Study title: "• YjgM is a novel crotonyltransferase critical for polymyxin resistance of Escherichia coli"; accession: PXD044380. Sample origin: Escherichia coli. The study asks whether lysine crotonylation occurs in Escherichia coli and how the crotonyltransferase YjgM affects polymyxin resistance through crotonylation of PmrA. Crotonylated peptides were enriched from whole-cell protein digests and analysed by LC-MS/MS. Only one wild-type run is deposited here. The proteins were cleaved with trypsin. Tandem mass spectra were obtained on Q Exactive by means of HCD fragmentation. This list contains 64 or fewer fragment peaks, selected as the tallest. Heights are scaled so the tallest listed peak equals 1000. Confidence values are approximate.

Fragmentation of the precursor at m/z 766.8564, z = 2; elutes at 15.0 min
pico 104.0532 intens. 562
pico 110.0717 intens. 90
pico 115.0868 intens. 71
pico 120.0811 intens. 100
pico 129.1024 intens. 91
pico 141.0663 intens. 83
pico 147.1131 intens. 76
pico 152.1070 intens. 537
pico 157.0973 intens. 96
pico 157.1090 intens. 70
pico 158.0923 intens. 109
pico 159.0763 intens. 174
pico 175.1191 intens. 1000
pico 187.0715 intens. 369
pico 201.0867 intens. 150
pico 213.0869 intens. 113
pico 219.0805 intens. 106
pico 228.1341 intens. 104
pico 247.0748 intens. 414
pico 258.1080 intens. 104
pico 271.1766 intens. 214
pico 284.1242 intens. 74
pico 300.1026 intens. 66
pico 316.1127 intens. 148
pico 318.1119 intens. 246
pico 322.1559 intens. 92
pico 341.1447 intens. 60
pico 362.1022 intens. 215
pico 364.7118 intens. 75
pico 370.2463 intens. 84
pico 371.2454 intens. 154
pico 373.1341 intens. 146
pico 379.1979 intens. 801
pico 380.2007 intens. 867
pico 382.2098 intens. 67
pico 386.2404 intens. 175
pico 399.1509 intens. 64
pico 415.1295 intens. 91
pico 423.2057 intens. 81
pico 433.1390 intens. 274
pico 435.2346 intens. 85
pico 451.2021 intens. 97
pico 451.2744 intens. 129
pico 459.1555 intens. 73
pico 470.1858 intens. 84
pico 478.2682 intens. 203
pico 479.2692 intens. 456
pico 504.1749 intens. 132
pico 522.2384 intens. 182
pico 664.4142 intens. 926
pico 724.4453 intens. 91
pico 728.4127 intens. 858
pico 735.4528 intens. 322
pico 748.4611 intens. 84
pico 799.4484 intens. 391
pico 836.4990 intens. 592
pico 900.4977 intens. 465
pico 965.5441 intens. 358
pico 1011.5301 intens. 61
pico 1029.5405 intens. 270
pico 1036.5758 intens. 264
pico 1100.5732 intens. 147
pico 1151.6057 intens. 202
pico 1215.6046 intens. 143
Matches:
1. ADMDAETAPK[+68.0262]LM[+15.9949]R - 0.99
Mods: crotonylation on K10 and oxidation on M12
Chemical formula: C63H105N17O23S2
Calculated monoisotopic mass: 1531.7011 Da
Bond coverage: 10 of 12
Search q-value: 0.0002
From protein: Probable transcriptional regulatory protein YebC (yebC, P67176)
Position in protein: 206-218
Observed mass: 1531.698 Da
Fragment assignments:
imm M 104.05
y1-H2O 157.11
y1-NH3 158.09
a2 159.08
y1 175.12
b2 187.07
b3-H2O 300.10
int. DAE 316.11
b3 318.11
y2 322.16
int. DMD 362.10
b4-H2O 415.13
b4 433.14
y3 435.23
b5 504.17
y5-CH4SO 664.41
y5 728.41
y6-CH4SO 735.45
y6 799.45
y7-CH4SO 836.50
y7 900.50
y8-CH4SO 965.54
y8-H2O 1011.53
y8 1029.54
y9-CH4SO 1036.58
y9 1100.57
y10-CH4SO 1151.61
y10 1215.60